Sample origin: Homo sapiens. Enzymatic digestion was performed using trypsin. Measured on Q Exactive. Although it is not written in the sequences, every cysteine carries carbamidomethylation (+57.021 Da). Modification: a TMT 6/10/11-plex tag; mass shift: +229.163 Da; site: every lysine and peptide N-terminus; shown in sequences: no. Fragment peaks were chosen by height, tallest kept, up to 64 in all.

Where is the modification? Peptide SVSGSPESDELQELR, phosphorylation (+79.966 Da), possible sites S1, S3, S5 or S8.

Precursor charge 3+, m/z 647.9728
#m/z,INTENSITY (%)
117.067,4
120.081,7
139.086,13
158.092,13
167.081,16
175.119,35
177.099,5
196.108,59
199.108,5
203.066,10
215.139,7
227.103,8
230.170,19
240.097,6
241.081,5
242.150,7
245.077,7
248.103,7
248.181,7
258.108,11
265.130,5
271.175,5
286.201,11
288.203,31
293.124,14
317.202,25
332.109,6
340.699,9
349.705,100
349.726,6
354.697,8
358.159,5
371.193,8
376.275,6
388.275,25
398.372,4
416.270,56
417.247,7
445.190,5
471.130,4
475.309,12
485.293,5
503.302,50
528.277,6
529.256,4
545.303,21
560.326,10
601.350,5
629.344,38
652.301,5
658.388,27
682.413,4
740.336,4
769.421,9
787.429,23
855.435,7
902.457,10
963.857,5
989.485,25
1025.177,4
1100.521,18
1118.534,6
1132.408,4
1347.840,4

The modified site is S5, giving SVSGS[Phospho]PESDELQELR. Looking at b3 at 503.302 and b4 at 560.326, the match is with S5, not with S3. The assignment to S5 agrees with y8 at 989.485 and y9 at 1118.534, while the assignment to S8 does not. The assignment to S5 agrees with b1 at 317.202, b2 at 416.270 and b3 at 503.302, while the assignment to S1 does not.

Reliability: 99%
Marked peaks:
mz,ion
158.092,y1-NH3
175.119,y1
199.108,int(PE-CO)
203.066,int(SD)
227.103,int(PE)
230.170,whole tag
240.097,int(QE-H2O)
242.150,int(LQ)
245.077,int(DE)
258.108,int(QE)
271.175,y2-NH3
288.203,y2
317.202,b1
332.109,int(ESD)
358.159,int(DEL)
371.193,int(ELQ)
388.275,a2
416.270,b2
417.247,y3
445.190,int(SDEL)
475.309,a3
485.293,b3-H2O
503.302,b3
528.277,y4-NH3
545.303,y4
560.326,b4
629.344,b5-H3PO4
658.388,y5
769.421,y6-H2O
787.429,y6
855.435,b7-H3PO4
902.457,y7
989.485,y8
1100.521,y9-H2O
1118.534,y9